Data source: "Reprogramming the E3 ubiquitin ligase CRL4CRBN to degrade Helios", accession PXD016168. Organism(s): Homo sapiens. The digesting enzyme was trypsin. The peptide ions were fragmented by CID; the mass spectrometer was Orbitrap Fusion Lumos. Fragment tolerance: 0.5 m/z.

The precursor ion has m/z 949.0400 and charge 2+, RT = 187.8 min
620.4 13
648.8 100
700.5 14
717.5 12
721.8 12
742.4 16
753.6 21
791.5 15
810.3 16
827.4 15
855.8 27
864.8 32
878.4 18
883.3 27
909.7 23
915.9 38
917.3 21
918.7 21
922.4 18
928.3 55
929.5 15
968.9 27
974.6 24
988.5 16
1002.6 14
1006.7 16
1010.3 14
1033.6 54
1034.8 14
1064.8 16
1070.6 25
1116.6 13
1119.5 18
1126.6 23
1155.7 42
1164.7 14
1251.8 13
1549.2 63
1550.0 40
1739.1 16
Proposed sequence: (tmt)-SALQILFSEDSTK(tmt)
Assignment confidence: 55%
Alternatives: anything else [45%]
Neutral mass: 1896.065 Da
Peak annotations: 1155.7 y8 | 855.8 b6 | 878.4 y6-NH3 | 742.4 b5 | 1002.6 b7